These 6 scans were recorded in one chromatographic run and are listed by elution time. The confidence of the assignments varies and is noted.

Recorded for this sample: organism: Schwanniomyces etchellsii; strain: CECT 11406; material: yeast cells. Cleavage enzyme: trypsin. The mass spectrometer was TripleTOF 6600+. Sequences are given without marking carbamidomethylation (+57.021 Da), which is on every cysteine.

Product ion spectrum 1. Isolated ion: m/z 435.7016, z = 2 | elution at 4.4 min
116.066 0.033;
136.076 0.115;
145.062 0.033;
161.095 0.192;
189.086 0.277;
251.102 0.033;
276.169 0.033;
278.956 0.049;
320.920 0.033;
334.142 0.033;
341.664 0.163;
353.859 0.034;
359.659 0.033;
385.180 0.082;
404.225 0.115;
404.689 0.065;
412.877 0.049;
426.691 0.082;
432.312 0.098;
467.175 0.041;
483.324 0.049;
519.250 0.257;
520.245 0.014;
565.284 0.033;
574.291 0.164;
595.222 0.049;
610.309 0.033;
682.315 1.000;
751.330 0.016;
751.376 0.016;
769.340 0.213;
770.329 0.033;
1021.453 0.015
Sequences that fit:
- TSYDQTR (99%)
Molecular formula: C35H55N11O15
Mass error: +0.8 ppm
Share of listed intensity explained: 76%
Observed mass: 869.389 Da
Residues whose order the peaks leave open: T6-R7
Assigned peaks:
Imm-Y: 136.08
a2: 161.10
b2: 189.09
int(SY): 251.10
y2: 276.17
b3-H2O: 334.14
y5²⁺: 341.66
y6²⁺: 385.18
y3: 404.23
precursor-H2O²⁺: 426.69
b4: 467.18
y4: 519.25
y5: 682.32
y6-H2O: 751.33
y6: 769.34

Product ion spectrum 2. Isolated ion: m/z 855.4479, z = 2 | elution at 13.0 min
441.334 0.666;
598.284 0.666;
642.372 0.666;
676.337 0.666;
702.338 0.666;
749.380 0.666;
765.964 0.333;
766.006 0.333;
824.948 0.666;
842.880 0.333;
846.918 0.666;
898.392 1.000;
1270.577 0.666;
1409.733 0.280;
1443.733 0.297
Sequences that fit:
- IVVKDSAVNSVCYGAK (90%)
Molecular formula: C74H124N20O24S
Mass error: -0.3 ppm
Share of listed intensity explained: 35%
Observed mass: 1708.881 Da
Residues whose order the peaks leave open: I1-V2, V3-K4, D5-S6, A7-V8, N9-K16
Assigned peaks:
b6: 642.37
y14²⁺: 749.38
y8: 898.39
y12: 1270.58

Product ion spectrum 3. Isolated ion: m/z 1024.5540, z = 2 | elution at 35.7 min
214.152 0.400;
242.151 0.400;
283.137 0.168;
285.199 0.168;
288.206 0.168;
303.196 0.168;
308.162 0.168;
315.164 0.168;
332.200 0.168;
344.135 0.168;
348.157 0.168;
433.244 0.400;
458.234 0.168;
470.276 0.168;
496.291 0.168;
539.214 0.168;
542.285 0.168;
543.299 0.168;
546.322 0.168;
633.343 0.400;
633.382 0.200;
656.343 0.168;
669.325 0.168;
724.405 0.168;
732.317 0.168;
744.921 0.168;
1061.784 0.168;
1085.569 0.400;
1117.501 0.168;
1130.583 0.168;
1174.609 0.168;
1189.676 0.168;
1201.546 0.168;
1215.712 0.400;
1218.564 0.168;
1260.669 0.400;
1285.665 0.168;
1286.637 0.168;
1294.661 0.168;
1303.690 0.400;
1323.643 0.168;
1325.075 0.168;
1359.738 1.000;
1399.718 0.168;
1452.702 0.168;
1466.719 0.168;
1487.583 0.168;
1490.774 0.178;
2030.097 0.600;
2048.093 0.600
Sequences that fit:
- QITAQFGSLENLISITNAK (90%)
Molecular formula: C90H150N24O30
Mass error: -0.7 ppm
Share of listed intensity explained: 38%
Observed mass: 2047.093 Da
Residues whose order the peaks leave open: Q1-I2, T3-Q5, G7-S8, L9-S14, T16-K19
Assigned peaks:
a2: 214.15
b2: 242.15
y3-NH3: 315.16
y4: 433.24
b5: 542.29
y10-NH3²⁺: 543.30
y5: 546.32
y14-H2O²⁺: 744.92
y10-NH3: 1085.57
y11: 1215.71
b12-NH3: 1285.67
y13: 1359.74
precursor: 2048.09

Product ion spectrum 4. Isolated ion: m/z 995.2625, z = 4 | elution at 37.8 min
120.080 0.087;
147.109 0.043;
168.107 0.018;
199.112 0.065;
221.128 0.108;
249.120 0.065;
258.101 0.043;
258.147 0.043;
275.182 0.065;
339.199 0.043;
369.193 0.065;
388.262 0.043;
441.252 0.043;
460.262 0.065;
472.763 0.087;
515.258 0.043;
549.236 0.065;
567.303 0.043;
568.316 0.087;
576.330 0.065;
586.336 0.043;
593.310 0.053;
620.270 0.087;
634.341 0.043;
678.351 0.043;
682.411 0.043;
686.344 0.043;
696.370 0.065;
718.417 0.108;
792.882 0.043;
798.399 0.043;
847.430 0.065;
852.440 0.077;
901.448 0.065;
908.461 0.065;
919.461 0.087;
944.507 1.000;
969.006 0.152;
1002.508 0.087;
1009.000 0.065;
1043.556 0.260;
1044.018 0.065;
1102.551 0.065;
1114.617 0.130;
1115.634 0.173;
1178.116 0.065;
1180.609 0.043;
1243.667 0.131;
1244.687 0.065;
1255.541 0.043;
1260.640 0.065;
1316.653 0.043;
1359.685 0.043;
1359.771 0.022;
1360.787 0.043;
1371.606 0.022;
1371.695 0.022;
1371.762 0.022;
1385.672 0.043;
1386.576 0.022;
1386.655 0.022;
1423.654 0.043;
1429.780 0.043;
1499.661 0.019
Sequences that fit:
- TFPIQLDEGVTDSKATEIASVLGFSQEAVPEAASTIQK (90%)
Molecular formula: C175H281N43O62
Mass error: +1.3 ppm
Share of listed intensity explained: 55%
Observed mass: 3977.021 Da
Residues whose order the peaks leave open: T1-F2, P3-D12, S13-T16, E17-A19, S20-F24, P30-E31, S34-T35, I36-K38
Assigned peaks:
Imm-F: 120.08
a2: 221.13
b2: 249.12
y2-NH3: 258.15
y3: 388.26
b4-H2O: 441.25
y9²⁺: 472.76
y5: 576.33
y7: 718.42
b7-NH3: 798.40
b16²⁺: 852.44
y9: 944.51
b19²⁺: 1009.00
y10: 1043.56
b20-NH3²⁺: 1044.02
y11: 1114.62
b23-H2O²⁺: 1178.12
y12: 1243.67
b24²⁺: 1260.64
b12: 1316.65
b26-NH3²⁺: 1359.69
y13: 1371.70
b13-H2O: 1385.67
b13-NH3: 1386.66

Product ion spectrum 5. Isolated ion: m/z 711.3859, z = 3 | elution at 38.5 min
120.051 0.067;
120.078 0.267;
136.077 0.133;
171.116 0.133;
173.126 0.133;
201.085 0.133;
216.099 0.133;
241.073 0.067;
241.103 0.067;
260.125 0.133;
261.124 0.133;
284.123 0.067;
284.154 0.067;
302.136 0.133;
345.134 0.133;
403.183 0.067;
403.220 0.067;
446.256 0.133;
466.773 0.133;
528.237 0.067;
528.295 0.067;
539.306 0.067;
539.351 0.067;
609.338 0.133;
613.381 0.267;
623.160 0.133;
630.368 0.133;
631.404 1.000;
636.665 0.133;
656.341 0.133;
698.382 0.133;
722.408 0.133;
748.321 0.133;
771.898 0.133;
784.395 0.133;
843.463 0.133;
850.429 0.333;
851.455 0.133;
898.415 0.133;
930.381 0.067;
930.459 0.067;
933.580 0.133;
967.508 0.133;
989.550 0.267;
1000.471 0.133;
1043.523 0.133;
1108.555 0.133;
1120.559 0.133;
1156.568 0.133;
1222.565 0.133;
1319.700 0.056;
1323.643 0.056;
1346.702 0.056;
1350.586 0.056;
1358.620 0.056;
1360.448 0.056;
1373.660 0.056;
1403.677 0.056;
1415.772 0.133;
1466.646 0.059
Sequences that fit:
- LEWNIQPYVGPLIYGEIK (90%)
Molecular formula: C103H154N22O27
Mass error: +0.2 ppm
Share of listed intensity explained: 15%
Observed mass: 2131.136 Da
Residues whose order the peaks leave open: L1-I5, P7-V9, P11-L12, I13-Y14, G15-K18
Assigned peaks:
Imm-Y: 136.08
y4: 446.26
y8²⁺: 466.77
b5: 656.34
y6: 722.41
b6: 784.40
y15-H2O²⁺: 843.46
y9: 989.55

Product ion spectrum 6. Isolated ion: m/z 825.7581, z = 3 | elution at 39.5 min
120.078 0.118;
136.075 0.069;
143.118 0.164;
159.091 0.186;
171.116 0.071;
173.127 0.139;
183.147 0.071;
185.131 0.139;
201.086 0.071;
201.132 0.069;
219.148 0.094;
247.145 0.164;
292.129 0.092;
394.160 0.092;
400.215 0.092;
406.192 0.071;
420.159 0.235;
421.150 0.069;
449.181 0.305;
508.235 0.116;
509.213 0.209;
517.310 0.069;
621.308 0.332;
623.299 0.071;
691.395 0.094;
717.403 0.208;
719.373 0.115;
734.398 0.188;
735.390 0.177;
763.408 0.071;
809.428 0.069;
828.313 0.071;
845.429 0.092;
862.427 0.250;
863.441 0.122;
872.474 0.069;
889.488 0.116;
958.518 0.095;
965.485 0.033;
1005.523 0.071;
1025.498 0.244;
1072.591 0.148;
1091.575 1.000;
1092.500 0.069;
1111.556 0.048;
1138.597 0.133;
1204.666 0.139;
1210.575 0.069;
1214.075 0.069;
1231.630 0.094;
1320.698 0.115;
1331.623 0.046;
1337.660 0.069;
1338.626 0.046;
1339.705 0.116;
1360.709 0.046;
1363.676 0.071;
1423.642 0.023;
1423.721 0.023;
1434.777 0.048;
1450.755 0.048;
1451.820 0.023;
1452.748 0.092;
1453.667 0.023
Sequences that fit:
- VFITGATGYIGGEALYQLLNCSK (60%)
Observed mass: 2474.252 Da
Assigned peaks:
Imm-F: 120.08
Imm-Y: 136.08
a2: 219.15
b2: 247.15
y5: 621.31
y6: 734.40
y7-NH3: 845.43
b10-H2O: 1005.52
y8: 1025.50
y9: 1138.60
b14: 1337.66
b15: 1450.76